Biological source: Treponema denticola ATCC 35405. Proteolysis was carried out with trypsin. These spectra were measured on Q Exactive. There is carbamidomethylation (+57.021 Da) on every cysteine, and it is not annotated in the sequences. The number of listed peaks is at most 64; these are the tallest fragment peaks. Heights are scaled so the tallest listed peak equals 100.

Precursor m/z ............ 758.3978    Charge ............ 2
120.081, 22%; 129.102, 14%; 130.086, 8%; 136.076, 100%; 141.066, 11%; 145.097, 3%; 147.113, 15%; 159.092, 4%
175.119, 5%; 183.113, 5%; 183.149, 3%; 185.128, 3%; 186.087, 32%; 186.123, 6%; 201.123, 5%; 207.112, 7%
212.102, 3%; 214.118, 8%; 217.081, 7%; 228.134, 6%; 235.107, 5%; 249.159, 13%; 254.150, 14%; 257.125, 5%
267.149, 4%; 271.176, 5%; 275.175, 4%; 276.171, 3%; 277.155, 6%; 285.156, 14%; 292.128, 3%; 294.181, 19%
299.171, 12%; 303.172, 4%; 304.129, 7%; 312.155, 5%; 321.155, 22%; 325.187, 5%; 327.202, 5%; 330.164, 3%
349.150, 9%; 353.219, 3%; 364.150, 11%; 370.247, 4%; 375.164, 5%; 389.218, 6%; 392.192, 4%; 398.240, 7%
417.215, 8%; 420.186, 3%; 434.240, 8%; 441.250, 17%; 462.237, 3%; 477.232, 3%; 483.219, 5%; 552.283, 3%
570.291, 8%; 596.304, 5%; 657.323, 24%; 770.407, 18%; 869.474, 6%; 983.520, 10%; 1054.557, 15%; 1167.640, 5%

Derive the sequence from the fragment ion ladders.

The precursor is at m/z 758.3978, its charge is 2+, and its neutral mass is 1514.781 Da.

The y series is read from the C-terminus and starts from water plus a proton (19.018):
y1 147.113: +128.095 = K
y2 294.181: +147.068 = F
y3 441.250: +147.069 = F
y4 570.291: +129.041 = E
y5 657.323: +87.032 = S
y6 770.407: +113.084 = L/I
y7 869.474: +99.067 = V
y8 983.520: +114.046 = N
y9 1054.557: +71.037 = A
y10 1167.640: +113.083 = L/I
What remains between the final y ion and the whole peptide (MH+)? 348.15 = a stretch that the mass alone does not identify

Start at 1.007 (a proton) and follow the b series from the N-terminus:
b ion 186.087: +185.080 = a gap that fits A + N, or G + Q (order open)
b ion 349.150: +163.063 = Y
b ion 462.237: +113.087 = L/I

Together the steps give (185.080 Da)YLANVLSEFFK, with each open stretch written as its mass. L stands for leucine or isoleucine, which have the same mass.

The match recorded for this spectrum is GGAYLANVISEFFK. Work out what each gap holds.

185.080 Da is GGA, whose residues add up to 185.080.
Peptide mass: 1514.777 Da (calculated).

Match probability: 0.99
Assignments: 147.113 y1, 294.181 y2, 441.250 y3, 570.291 y4, 657.323 y5, 770.407 y6, 869.474 y7, 983.520 y8, 1054.557 y9, 1167.640 y10, 186.087 b3, 349.150 b4, 462.237 b5, 129.102 y1-H2O, 130.086 y1-NH3, 276.171 y2-H2O, 277.155 y2-NH3, 552.283 y4-H2O, 321.155 a4, 434.240 a5, 183.113 int IS-H2O, 185.128 int LA, 186.123 int NV-CO, 201.123 int IS, 207.112 int AY-CO, 214.118 int NV, 217.081 int SE, 235.107 int AY, 285.156 int ANV, 292.128 int GAY, 299.171 int LAN, 312.155 int ISE-H2O, 327.202 int NVI, 330.164 int ISE, 364.150 int SEF, 398.240 int LANV, 477.232 int ISEF, 120.081 immonium F, 136.076 immonium Y